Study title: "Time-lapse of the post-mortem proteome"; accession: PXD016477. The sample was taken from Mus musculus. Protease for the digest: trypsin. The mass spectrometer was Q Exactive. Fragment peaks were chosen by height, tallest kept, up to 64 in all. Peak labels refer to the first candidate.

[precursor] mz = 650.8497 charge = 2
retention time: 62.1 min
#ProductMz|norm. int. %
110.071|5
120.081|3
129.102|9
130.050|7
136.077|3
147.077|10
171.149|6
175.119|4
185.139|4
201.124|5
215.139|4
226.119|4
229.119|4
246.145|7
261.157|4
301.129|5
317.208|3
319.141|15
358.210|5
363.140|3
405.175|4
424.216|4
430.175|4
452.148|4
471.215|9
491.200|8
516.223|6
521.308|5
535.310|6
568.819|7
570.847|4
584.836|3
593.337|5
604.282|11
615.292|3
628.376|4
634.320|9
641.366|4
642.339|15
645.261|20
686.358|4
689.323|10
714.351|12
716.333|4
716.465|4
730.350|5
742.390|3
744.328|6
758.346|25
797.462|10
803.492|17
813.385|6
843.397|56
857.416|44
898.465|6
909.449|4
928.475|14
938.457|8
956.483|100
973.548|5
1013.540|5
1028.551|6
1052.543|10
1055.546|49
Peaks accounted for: 147.077 is y1 +Q, 246.145 is y2 +V, 714.351 is b6, 843.397 is b7 +E, 956.483 is b8 +L, 1055.546 is b9 +V, 130.050 is y1-17, 229.119 is y2-17, 171.149 is a2, 686.358 is a6, 642.339 is precursor-17^2, 301.129 is int YH, 430.175 is int YHE, 516.223 is int SQYH, 110.071 is Imm-H, 136.077 is Imm-Y
ID: VVSQYHELVVQ 0.90
Modified residues: none
Monoisotopic mass: 1299.6823 Da
Error: +2.0 ppm
Backbone bonds with an ion: 5 of 10
Protein match: MICOS complex subunit Mic60 (Immt, Q8CAQ8)
Taxon: Mus musculus
Measured neutral mass: 1299.685 Da